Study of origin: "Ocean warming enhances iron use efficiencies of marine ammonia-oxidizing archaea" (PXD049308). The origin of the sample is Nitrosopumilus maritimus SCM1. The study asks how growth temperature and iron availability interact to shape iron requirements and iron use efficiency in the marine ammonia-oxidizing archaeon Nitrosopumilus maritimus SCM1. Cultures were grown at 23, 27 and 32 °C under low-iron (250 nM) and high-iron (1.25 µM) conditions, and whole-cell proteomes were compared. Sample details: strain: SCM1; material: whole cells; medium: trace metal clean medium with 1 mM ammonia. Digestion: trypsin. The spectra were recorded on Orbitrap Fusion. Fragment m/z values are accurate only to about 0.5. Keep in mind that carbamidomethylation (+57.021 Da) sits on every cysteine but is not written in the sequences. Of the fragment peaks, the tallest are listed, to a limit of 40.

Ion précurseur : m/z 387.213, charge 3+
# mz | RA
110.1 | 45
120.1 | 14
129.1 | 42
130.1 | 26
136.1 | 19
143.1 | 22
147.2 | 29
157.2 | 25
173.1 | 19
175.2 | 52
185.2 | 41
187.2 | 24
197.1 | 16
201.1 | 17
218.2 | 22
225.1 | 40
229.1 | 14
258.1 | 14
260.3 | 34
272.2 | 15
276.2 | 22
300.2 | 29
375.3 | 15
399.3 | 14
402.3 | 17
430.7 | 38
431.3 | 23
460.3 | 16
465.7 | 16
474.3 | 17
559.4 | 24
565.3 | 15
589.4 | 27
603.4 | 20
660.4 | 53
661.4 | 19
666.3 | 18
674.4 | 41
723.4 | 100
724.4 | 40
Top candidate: VLSHGTYLNR
Confidence in the match: 99%
Formula: C51H82N16O15
Monoisotopic mass: 1158.6146 Da
Backbone bonds with an ion: 7 of 9
Protein match: Adenine deaminase (ade, A9A5Z6)
Species: Nitrosopumilus maritimus
Neutral mass: 1158.617 Da
Stretches of unproven order: V1-L2, L8-N9
Ion assignments: y1 (175.2), y3 (402.3), y4 (565.3), y5 (666.3), y6 (723.4), y7²⁺ (430.7), y8²⁺ (474.3), b3 (300.2), y1-H2O (157.2), a2 (185.2), a3 or y2-NH3 (272.2), Imm-H (110.1), Imm-Y (136.1), y6+i (724.4)